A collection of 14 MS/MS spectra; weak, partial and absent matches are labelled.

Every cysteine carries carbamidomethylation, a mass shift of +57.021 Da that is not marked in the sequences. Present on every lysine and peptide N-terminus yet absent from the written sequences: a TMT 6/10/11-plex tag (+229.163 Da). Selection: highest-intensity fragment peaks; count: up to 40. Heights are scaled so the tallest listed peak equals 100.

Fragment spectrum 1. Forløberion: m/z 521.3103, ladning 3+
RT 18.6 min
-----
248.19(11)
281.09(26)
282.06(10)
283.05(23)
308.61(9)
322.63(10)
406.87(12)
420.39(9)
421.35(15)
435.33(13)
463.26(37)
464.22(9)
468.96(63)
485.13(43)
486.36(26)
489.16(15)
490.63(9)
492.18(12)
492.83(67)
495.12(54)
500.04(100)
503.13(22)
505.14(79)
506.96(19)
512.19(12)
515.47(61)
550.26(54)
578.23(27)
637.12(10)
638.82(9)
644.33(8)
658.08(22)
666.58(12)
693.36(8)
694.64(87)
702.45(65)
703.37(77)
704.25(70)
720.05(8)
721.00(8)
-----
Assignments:
y2+ 463.26
y3+ 578.23
y4+ 693.36
y7++ 638.82
b2+ 644.33
b4++ 435.33
b5++ 492.83
b6++ 550.26
precursor-H2O+++ 515.47
y2+ isotope 464.22
Proposed sequence: GKPQDDSK, medium, 70%
Measured neutral mass: 1560.909 Da

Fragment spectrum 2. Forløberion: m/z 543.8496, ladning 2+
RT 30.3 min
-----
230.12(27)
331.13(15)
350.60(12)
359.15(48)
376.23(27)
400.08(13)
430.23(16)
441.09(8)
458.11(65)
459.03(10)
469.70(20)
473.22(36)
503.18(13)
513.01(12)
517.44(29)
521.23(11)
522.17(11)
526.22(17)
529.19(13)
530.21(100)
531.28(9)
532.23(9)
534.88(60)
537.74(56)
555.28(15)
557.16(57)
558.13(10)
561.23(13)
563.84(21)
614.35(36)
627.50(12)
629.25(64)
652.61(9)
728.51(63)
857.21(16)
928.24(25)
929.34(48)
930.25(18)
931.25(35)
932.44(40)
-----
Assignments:
y3+ 359.15
y4+ 458.11
y5+ 557.16
y6+ 614.35
b2+ 473.22
b3+ 530.21
b4+ 629.25
b5+ 728.51
precursor-H2O++ 534.88
y4+ isotope 459.03
b3+ isotope 531.28
y5+ isotope 558.13
Proposed sequence: SRGVVAIR, very low, 30%
Measured neutral mass: 1085.685 Da

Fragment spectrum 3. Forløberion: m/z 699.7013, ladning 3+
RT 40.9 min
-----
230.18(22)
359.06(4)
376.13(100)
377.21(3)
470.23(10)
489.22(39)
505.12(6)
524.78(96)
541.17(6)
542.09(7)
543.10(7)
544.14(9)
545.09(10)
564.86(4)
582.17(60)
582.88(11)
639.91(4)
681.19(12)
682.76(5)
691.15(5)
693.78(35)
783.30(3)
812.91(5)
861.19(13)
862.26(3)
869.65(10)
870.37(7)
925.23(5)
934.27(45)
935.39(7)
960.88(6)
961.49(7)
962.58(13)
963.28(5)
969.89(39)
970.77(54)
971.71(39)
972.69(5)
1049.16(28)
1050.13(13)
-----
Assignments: nothing assigned
Proposed sequence: not identified
Measured neutral mass: 2096.082 Da

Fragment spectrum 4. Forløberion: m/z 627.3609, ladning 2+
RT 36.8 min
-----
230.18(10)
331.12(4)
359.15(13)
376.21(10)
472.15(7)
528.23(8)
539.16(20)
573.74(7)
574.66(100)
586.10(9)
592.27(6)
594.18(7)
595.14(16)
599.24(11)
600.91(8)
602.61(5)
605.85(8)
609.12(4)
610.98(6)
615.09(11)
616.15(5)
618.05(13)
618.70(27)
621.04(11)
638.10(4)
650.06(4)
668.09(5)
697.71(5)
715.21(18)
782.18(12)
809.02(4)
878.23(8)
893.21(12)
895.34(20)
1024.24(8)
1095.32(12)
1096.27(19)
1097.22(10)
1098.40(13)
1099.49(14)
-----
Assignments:
y1+ 376.21
y2+ 539.16
b5+ 715.21
b6+ 878.23
y1-NH3+ 359.15
precursor-H2O++ 618.05
Proposed sequence: AGDEIYK, very low, 30%
Measured neutral mass: 1252.707 Da

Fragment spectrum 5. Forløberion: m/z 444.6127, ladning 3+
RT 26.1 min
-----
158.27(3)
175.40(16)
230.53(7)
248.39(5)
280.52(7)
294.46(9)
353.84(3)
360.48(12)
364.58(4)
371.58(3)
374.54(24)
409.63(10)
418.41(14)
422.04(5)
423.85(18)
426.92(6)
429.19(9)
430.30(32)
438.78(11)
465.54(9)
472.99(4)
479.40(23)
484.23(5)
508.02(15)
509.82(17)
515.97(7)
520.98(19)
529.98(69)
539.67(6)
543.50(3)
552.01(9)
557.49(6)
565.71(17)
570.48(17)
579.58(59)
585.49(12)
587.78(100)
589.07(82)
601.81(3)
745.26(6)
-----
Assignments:
y1+ 175.40
y5+ 585.49
b1+ 587.78
b1++ 294.46
b2++ 374.54
b4++ 479.40
b5++ 529.98
b6++ 579.58
y1-NH3+ 158.27
y6-H2O++ 364.58
b5-H2O++ 520.98
b6-H2O++ 570.48
precursor-H2O+++ 438.78
Proposed sequence: KCPLTVR, low, 60%
Measured neutral mass: 1330.816 Da

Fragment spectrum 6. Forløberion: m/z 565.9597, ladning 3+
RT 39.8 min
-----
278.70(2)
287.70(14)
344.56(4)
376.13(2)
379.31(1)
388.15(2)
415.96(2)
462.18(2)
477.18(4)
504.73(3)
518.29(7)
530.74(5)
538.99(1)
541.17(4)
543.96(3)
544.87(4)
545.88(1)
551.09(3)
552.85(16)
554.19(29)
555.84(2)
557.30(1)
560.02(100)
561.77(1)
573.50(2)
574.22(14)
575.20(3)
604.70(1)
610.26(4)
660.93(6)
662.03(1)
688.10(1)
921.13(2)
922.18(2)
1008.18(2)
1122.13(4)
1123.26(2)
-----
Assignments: nothing assigned
Proposed sequence: unknown
Measured neutral mass: 1694.857 Da

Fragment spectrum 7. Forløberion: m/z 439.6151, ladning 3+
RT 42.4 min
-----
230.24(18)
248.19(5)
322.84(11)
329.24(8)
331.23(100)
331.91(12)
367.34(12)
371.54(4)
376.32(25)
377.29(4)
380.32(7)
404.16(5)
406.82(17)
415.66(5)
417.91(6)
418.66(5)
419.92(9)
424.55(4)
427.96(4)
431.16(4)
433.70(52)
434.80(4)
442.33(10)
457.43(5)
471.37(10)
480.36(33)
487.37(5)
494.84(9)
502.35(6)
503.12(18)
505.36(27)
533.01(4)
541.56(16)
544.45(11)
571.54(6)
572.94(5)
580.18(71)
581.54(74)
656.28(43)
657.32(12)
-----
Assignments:
y1+ 376.32
y2+ 505.36
y3++ 331.23
y6++ 494.84
b1+ 329.24
b2+ 442.33
b5++ 406.82
b6++ 471.37
y2-H2O+ 487.37
precursor-H2O+++ 433.70
y1+ isotope 377.29
Proposed sequence: VLVDREK, fairly high, 90%
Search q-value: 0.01; Measured neutral mass: 1315.823 Da; Order not fixed by the main ion series: V3-D4

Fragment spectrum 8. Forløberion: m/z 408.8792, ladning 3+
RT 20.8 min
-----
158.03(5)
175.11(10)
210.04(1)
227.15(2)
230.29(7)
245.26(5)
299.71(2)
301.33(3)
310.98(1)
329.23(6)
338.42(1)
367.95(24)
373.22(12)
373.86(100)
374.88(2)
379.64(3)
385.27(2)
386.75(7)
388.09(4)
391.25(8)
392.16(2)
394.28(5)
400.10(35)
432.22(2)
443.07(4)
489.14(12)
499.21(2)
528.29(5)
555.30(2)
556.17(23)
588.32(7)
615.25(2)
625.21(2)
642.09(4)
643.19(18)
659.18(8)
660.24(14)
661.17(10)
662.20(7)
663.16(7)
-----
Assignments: nothing assigned
Proposed sequence: unknown
Measured neutral mass: 1223.616 Da

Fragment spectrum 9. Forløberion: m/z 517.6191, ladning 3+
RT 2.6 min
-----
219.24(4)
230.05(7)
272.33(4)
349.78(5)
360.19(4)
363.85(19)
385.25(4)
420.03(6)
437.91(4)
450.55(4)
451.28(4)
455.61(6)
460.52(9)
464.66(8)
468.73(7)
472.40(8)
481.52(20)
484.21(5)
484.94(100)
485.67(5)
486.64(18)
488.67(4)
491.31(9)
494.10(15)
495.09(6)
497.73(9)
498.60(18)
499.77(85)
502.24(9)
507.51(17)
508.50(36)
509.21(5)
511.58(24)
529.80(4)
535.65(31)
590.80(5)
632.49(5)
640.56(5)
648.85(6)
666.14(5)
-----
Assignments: nothing assigned
Proposed sequence: unidentified
Measured neutral mass: 1549.835 Da

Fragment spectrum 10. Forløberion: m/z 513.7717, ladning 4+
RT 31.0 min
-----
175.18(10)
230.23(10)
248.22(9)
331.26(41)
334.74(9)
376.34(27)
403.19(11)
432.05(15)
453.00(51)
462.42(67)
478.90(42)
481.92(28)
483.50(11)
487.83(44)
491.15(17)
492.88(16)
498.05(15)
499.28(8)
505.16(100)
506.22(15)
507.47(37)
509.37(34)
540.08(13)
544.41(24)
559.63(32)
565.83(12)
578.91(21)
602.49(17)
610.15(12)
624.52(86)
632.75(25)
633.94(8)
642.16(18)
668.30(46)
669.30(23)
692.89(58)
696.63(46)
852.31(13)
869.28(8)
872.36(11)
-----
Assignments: nothing assigned
Proposed sequence: none found
Measured neutral mass: 2051.058 Da

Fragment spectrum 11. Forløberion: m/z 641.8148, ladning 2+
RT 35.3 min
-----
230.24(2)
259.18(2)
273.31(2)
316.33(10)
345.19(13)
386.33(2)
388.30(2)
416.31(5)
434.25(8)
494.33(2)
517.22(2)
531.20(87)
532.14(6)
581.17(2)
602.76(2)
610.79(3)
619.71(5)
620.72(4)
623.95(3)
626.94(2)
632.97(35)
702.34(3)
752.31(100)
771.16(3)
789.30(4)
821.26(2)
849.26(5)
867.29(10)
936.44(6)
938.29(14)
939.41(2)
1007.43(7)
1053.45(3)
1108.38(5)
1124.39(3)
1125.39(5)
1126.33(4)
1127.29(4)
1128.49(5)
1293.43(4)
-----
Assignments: nothing assigned
Proposed sequence: unknown
Measured neutral mass: 1281.615 Da

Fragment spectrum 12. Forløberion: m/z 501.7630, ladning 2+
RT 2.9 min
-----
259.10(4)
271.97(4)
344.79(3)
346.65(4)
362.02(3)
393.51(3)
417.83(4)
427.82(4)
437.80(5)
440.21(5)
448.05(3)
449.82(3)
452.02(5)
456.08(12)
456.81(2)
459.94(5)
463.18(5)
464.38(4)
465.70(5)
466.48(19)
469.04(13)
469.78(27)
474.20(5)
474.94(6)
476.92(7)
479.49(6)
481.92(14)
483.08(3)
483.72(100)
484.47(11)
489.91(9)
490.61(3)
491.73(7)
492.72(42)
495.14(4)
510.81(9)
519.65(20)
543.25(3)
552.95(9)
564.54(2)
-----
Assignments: nothing assigned
Proposed sequence: no peptide assigned
Measured neutral mass: 1001.511 Da

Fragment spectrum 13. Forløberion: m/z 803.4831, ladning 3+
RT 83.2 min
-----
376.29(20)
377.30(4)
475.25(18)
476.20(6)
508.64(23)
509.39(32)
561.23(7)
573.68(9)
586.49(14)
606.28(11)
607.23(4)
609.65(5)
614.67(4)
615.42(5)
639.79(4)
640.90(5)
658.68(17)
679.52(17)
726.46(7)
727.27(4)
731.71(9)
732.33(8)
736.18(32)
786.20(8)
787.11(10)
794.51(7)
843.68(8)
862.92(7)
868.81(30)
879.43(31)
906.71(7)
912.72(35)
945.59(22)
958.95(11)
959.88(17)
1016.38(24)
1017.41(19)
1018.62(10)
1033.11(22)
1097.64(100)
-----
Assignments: nothing assigned
Proposed sequence: not identified
Measured neutral mass: 2407.427 Da

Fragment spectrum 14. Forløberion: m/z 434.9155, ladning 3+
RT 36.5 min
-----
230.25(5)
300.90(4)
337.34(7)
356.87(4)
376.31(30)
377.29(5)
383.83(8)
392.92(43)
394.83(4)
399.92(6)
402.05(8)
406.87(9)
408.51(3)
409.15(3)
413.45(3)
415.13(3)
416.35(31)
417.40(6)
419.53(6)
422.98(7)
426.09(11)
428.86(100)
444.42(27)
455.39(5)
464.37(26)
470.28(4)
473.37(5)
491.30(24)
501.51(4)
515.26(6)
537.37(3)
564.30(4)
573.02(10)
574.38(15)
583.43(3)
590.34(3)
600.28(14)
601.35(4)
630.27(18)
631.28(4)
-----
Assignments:
y1+ 376.31
y4++ 337.34
y5++ 402.05
b4+ 630.27
b7++ 464.37
y5-H2O++ 392.92
b6-H2O++ 406.87
y1+ isotope 377.29
b4+ isotope 631.28
Proposed sequence: AEAEAEPK, very low, 35%
Measured neutral mass: 1301.725 Da

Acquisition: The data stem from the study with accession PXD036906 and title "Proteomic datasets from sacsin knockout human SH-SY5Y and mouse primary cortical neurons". The biological source of the sample is Mus musculus. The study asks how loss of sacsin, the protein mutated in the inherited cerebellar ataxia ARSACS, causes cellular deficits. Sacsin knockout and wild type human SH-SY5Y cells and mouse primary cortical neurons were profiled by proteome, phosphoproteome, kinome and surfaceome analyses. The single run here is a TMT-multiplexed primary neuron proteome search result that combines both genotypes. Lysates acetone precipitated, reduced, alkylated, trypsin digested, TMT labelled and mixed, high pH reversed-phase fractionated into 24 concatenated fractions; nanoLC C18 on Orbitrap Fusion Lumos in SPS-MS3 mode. The digestion used trypsin. Fragmentation | CID. Fragment masses are of low resolution, good to about 0.5 m/z.